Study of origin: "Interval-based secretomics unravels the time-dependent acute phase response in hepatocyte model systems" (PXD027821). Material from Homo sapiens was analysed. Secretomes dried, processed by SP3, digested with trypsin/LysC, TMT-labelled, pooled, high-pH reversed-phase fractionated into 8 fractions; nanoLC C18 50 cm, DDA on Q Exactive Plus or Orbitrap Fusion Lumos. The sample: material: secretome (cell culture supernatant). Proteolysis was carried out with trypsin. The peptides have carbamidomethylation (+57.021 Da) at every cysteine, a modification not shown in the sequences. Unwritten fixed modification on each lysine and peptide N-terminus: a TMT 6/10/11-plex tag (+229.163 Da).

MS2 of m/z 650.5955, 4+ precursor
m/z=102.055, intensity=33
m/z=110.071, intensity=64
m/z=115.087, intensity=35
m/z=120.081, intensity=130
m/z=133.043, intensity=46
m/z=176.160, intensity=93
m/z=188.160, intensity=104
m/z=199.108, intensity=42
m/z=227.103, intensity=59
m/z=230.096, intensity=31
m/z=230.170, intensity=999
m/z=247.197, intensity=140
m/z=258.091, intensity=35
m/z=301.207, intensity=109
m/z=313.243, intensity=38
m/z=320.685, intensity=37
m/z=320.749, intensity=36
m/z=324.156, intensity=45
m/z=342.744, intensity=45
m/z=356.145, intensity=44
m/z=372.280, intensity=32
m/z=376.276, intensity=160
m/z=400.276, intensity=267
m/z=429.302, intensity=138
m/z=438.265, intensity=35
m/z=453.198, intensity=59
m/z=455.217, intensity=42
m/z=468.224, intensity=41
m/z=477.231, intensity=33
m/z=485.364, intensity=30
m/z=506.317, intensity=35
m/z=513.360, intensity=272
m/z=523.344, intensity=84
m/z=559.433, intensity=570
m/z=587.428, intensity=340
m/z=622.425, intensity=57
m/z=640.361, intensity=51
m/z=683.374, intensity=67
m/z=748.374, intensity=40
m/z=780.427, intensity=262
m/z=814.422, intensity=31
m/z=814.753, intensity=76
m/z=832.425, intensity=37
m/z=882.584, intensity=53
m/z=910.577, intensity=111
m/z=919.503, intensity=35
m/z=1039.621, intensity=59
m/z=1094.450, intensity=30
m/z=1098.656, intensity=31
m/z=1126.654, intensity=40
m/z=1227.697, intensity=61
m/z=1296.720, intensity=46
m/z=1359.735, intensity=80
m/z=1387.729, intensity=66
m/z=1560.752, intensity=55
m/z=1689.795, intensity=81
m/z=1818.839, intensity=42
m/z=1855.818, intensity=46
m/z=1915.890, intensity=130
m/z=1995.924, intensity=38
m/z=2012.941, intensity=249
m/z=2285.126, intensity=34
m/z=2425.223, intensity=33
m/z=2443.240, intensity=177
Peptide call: KPPEESTCFERPCFK
Posterior probability: 0.99
Molecular formula: C107[13C]12H186N25[15N]3O32S2 | Calculated mass: 2598.3543 Da | Precursor error: -0.5 ppm | Matched intensity: 66% | Cleavages seen: 13 of 14 | Protein match: ADAMTS-like protein 2 (ADAMTSL2, Q86TH1) | Neutral mass: 2598.353 Da
Labelled peaks: 376.276 = y1; 523.344 = y2; 683.374 = y3; 780.427 = y4; 1560.752 = y10; 1689.795 = y11; 1818.839 = y12; 1915.890 = y13; 2012.941 = y14; 587.428 = b1; 342.744 = b2++; 910.577 = b4; 1039.621 = b5; 1126.654 = b6; 1227.697 = b7; 1387.729 = b8; 832.425 = b10++; 506.317 = y2-NH3; 919.503 = y5-NH3; 1995.924 = y14-NH3; 559.433 = a1; 882.584 = a4; 1098.656 = a6; 1359.735 = a8; 199.108 = internal PE-CO; 227.103 = internal PE; 230.096 = internal PC-CO; 258.091 = internal PC; 324.156 = internal PPE; 356.145 = internal PEE; 453.198 = internal PPEE; 102.055 = imm(E); 120.081 = imm(F); 133.043 = imm(C(cam)); 230.170 = intact tag